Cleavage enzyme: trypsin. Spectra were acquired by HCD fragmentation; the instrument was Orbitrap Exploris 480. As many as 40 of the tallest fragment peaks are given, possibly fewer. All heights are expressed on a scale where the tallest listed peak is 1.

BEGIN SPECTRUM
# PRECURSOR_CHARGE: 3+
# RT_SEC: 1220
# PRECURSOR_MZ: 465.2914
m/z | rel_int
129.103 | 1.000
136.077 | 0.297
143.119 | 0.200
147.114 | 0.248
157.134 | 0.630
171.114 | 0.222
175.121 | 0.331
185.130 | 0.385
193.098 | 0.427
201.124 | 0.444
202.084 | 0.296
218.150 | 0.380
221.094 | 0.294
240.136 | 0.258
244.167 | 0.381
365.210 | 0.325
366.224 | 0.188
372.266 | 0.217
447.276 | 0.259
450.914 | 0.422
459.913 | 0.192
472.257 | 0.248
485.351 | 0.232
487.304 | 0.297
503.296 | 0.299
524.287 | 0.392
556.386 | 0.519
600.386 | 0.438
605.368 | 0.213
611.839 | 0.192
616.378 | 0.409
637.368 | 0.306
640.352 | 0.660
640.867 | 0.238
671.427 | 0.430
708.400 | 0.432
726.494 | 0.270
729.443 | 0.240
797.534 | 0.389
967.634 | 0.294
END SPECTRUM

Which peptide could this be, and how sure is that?
LANQGLAGLALKPK
Match confidence: near certain

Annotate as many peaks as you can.
129.103 y(1)-H2O | 157.134 a(2) | 556.386 y(5) | 797.534 y(8) | 185.130 b(2) | 244.167 y(2) | 967.634 y(10) | 726.494 y(7) | 147.114 y(1) | 485.351 y(4) | 372.266 y(3) | 605.368 y(12)^2+

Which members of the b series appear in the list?
b2.